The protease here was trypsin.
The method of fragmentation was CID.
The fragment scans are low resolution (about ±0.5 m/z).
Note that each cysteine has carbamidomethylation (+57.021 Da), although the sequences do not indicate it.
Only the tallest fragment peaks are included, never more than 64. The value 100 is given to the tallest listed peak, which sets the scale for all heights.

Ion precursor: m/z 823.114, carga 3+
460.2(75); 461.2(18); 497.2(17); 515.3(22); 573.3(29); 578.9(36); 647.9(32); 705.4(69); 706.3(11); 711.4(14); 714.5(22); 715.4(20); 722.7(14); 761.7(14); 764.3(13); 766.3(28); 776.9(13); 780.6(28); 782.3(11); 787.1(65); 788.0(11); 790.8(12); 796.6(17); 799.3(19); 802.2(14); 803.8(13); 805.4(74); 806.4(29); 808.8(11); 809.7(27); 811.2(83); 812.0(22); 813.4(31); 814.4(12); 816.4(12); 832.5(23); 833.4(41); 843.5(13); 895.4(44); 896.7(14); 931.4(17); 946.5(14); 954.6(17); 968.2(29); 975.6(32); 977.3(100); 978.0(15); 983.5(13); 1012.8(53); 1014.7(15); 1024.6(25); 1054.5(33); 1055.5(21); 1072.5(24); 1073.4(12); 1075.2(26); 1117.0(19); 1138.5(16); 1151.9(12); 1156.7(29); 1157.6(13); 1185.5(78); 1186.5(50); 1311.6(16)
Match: GDGTLAPVAIELSSPLIQGDLTTAK [fairly confident]
Modified residues: none; Matched intensity: 39%; Bonds covered: 11 of 24; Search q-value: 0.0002; Measured neutral mass: 2466.320 Da
Peak identities:
m/z 705.4: y7
m/z 833.4: y8
m/z 946.5: y9
m/z 1156.7: y11
m/z 578.9: y11^2
m/z 722.7: y14^2
m/z 787.1: y15^2
m/z 843.5: y16^2
m/z 977.3: y19^2
m/z 1012.8: y20^2
m/z 711.4: b8
m/z 895.4: b10
m/z 1024.6: b11
m/z 1311.6: b14
m/z 761.7: b16^2
m/z 1075.2: b22^2
m/z 816.4: y8-NH3
m/z 497.2: b6-H2O
m/z 515.3: b6 or y5-H2O
m/z 968.2: b20^2 or y19-H2O^2
m/z 706.3: y7+i
m/z 1157.6: y11+i